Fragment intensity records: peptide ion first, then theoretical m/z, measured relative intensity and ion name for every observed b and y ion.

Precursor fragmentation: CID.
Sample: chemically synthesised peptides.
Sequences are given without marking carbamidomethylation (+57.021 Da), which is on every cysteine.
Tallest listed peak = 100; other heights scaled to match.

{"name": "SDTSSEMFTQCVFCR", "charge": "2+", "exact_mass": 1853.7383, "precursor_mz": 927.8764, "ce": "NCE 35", "peaks": [[335.150,26,"y2"],[391.146,5,"b4"],[478.178,5,"b5"],[482.218,79,"y3"],[559.250,2,"y8++"],[581.286,29,"y4"],[607.221,14,"b6"],[689.291,5,"y10++"],[732.807,14,"y11++"],[738.261,31,"b7"],[741.317,100,"y5"],[776.323,7,"y12++"],[826.847,21,"y13++"],[869.376,48,"y6"],[884.360,43,"y14++"],[885.329,79,"b8"],[970.423,88,"y7"],[986.377,21,"b9"],[1114.436,33,"b10"],[1117.492,76,"y8"],[1248.532,57,"y9"],[1274.466,17,"b11"],[1373.535,38,"b12"],[1377.575,21,"y10"],[1464.607,10,"y11"],[1520.603,12,"b13"],[1680.634,10,"b14"]]}

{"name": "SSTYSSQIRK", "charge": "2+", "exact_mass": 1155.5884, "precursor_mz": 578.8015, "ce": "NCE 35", "peaks": [[175.071,3,"b2"],[276.119,4,"b3"],[303.214,16,"y2"],[316.198,1,"y5++"],[359.714,7,"y6++"],[416.298,16,"y3"],[439.182,3,"b4"],[441.246,40,"y7++"],[491.769,94,"y8++"],[505.749,3,"b9++"],[526.214,11,"b5"],[535.285,27,"y9++"],[544.357,16,"y4"],[613.246,3,"b6"],[631.389,47,"y5"],[718.421,100,"y6"],[741.305,2,"b7"],[854.389,4,"b8"],[881.484,41,"y7"],[982.532,12,"y8"],[1010.490,15,"b9"]]}

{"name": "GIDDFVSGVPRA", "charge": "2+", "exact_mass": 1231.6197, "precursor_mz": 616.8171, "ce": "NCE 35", "peaks": [[286.140,2,"b3"],[343.209,100,"y3"],[401.167,3,"b4"],[442.277,9,"y4"],[474.251,1,"y9++"],[499.299,32,"y5"],[531.764,3,"y10++"],[548.235,13,"b5"],[572.293,29,"b11++"],[586.331,56,"y6"],[588.306,12,"y11++"],[647.304,27,"b6"],[685.399,24,"y7"],[734.336,19,"b7"],[791.357,7,"b8"],[832.468,6,"y8"],[890.425,94,"b9"],[947.495,4,"y9"],[987.478,2,"b10"],[1062.521,6,"y10"]]}

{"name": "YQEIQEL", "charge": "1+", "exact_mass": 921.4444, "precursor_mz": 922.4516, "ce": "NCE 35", "peaks": [[292.129,8,"b2"],[389.203,15,"y3"],[421.172,19,"b3"],[502.287,7,"y4"],[534.256,29,"b4"],[631.330,12,"y5"],[662.314,39,"b5"],[791.357,100,"b6"]]}

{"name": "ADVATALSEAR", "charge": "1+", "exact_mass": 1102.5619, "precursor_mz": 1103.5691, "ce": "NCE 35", "peaks": [[642.346,1,"b7"],[646.352,1,"y6"],[729.378,1,"b8"],[818.437,2,"y8"],[917.505,100,"y9"]]}

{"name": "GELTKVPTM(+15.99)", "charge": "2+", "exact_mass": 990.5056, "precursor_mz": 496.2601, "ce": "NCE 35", "peaks": [[166.053,9,"y1"],[187.071,30,"b2"],[267.101,2,"y2"],[300.155,32,"b3"],[364.154,85,"y3"],[401.203,36,"b4"],[403.228,98,"y7++"],[463.222,40,"y4"],[467.749,11,"y8++"],[529.298,21,"b5"],[591.317,47,"y5"],[628.366,72,"b6"],[692.365,100,"y6"],[805.449,57,"y7"],[826.467,11,"b8"]]}

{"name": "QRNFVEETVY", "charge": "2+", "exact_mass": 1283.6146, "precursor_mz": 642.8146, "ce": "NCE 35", "peaks": [[281.150,5,"y2"],[399.210,2,"b3"],[452.220,4,"b7++"],[502.743,40,"b8++"],[511.240,4,"y4"],[546.278,4,"b4"],[552.278,100,"b9++"],[774.389,7,"b6"],[886.419,4,"y7"],[903.432,7,"b7"],[1004.480,11,"b8"],[1103.548,11,"b9"]]}

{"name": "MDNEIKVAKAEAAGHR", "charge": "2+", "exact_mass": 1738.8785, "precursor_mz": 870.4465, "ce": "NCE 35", "peaks": [[312.178,2,"y2"],[361.118,4,"b3"],[369.199,5,"y3"],[440.236,5,"y4"],[451.226,2,"b8++"],[455.746,3,"y9++"],[490.160,19,"b4"],[505.281,1,"y10++"],[511.274,21,"y5"],[569.328,8,"y11++"],[603.244,14,"b5"],[625.870,21,"y12++"],[640.316,16,"y6"],[650.832,1,"b12++"],[690.391,13,"y13++"],[711.353,54,"y7"],[714.861,1,"b14++"],[731.339,5,"b6"],[747.413,98,"y14++"],[783.391,3,"b15++"],[804.926,4,"y15++"],[830.408,31,"b7"],[839.448,44,"y8"],[901.445,15,"b8"],[910.485,100,"y9"],[1009.554,81,"y10"],[1029.540,8,"b9"],[1100.577,6,"b10"],[1137.649,58,"y11"],[1229.620,9,"b11"],[1250.733,10,"y12"],[1300.657,3,"b12"],[1371.694,3,"b13"],[1428.715,2,"b14"],[1565.774,12,"b15"]]}

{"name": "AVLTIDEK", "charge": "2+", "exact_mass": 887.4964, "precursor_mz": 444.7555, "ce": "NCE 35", "peaks": [[171.113,24,"b2"],[276.155,5,"y2"],[284.197,10,"b3"],[359.703,12,"y6++"],[385.245,5,"b4"],[391.182,5,"y3"],[498.329,2,"b5"],[504.266,8,"y4"],[605.314,30,"y5"],[613.356,5,"b6"],[718.398,100,"y6"]]}

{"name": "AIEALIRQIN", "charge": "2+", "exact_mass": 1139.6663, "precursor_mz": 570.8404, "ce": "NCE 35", "peaks": [[185.128,1,"b2"],[246.145,4,"y2"],[314.171,12,"b3"],[374.203,7,"y3"],[378.740,1,"y6++"],[384.242,2,"b7++"],[385.208,16,"b4"],[414.259,4,"y7++"],[448.272,46,"b8++"],[478.780,3,"y8++"],[498.292,33,"b5"],[504.814,100,"b9++"],[530.305,63,"y4"],[535.322,5,"y9++"],[611.376,25,"b6"],[643.389,68,"y5"],[756.473,27,"y6"],[767.477,15,"b7"],[827.510,37,"y7"],[895.536,45,"b8"],[1008.620,62,"b9"]]}

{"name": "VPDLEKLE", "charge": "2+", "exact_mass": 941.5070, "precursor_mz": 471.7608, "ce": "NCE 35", "peaks": [[148.060,2,"y1"],[197.128,4,"b2"],[259.645,2,"y4++"],[261.145,2,"y2"],[312.155,3,"b3"],[341.692,3,"b6++"],[373.700,7,"y6++"],[389.239,2,"y3"],[398.234,3,"b7++"],[422.227,100,"y7++"],[425.239,2,"b4"],[518.282,4,"y4"],[554.282,1,"b5"],[631.366,4,"y5"],[682.377,2,"b6"],[746.393,12,"y6"],[795.461,7,"b7"],[843.446,6,"y7"]]}